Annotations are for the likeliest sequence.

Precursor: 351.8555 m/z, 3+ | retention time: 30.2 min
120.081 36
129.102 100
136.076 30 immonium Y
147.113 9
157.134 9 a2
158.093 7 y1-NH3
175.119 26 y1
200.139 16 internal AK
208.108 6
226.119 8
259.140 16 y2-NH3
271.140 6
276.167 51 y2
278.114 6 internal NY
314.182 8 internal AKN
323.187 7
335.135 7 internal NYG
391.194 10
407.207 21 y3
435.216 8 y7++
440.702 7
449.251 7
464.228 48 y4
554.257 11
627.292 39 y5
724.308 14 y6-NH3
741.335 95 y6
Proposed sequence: LAKNYGMTR, 0.99
Molecular formula: C45H76N14O13S | Theoretical neutral mass: 1052.5437 Da | Precursor mass error: +0.9 ppm | Bonds covered: 7 of 8 | Organism: Homo sapiens | Observed mass: 1052.545 Da

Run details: The analysed material came from Homo sapiens. Recorded for this sample: clinical group: histologically normal; time: adult; material: gallbladder; extract: basic reversed-phase peptide fractionation; method: basic reversed-phase fractionation, LTQ Orbitrap Elite; fraction: 02. Digestion protease: trypsin. Fragment ions were generated by HCD.